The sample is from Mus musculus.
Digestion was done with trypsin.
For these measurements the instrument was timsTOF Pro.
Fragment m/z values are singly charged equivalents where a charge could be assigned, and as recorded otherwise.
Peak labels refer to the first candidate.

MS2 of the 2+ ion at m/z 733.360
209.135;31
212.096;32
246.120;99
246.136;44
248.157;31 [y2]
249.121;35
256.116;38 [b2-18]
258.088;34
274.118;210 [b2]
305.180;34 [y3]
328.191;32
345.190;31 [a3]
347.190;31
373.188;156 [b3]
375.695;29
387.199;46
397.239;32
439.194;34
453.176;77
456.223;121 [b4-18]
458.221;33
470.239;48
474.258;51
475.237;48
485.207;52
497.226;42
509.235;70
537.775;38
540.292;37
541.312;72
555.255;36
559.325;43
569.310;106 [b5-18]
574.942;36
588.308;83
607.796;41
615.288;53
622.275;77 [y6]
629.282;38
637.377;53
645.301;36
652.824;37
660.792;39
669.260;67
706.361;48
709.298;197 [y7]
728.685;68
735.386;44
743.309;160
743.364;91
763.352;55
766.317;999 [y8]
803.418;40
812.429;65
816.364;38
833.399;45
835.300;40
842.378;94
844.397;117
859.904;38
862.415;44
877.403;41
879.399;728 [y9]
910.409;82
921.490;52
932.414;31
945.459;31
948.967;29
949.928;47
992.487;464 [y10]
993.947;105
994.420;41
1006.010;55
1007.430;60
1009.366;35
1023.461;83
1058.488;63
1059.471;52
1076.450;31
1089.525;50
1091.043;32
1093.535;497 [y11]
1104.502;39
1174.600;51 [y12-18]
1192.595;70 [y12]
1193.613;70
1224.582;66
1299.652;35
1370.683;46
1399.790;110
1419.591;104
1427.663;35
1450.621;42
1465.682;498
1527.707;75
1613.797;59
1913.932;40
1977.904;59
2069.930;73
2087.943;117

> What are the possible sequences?
C(+57.02)LVTLLGSDSDGTK
Estimated confidence: very strong

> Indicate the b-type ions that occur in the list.
b2 and b3.

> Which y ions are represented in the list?
y2, y3, y6, y7, y8, y9, y10, y11 and y12.

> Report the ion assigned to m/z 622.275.
mz=622.275; ion=y6; description=the last 6 residues (DSDGTK), charge 1+